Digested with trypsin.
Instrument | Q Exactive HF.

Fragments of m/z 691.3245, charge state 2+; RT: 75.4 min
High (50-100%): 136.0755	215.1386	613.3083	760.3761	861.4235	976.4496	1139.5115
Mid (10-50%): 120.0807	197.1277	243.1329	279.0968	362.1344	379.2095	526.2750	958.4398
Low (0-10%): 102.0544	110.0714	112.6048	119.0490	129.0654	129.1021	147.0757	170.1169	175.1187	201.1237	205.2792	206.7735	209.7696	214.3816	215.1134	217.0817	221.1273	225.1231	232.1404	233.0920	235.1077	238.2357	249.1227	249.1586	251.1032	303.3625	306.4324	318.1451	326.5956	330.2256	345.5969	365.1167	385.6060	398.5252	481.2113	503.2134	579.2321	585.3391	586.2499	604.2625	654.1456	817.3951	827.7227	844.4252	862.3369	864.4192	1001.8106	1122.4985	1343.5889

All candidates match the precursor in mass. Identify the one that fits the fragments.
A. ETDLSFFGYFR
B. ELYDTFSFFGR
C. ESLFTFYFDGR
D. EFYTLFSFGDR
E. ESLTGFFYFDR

Best fit: B
Matching the b and y ions to the spectrum gives 1 for A, 10 for B, 3 for C, 1 for D and 2 for E.

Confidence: 99%
Identified fragments: 102.0544 is a(1), 120.0807 is F immonium, 136.0755 is Y immonium, 175.1187 is y(1), 215.1134 is y(2)-NH3, 215.1386 is a(2), 217.0817 is DT internal, 221.1273 is TF-CO internal, 225.1231 is b(2)-H2O, 232.1404 is y(2), 235.1077 is FS internal, 243.1329 is b(2), 249.1227 is TF internal, 251.1032 is YD-CO internal, 279.0968 is YD internal, 379.2095 is y(3), 503.2134 is b(4)-H2O, 526.2750 is y(4), 604.2625 is b(5)-H2O, 613.3083 is y(5), 760.3761 is y(6), 861.4235 is y(7), 958.4398 is y(8)-H2O, 976.4496 is y(8), 1139.5115 is y(9)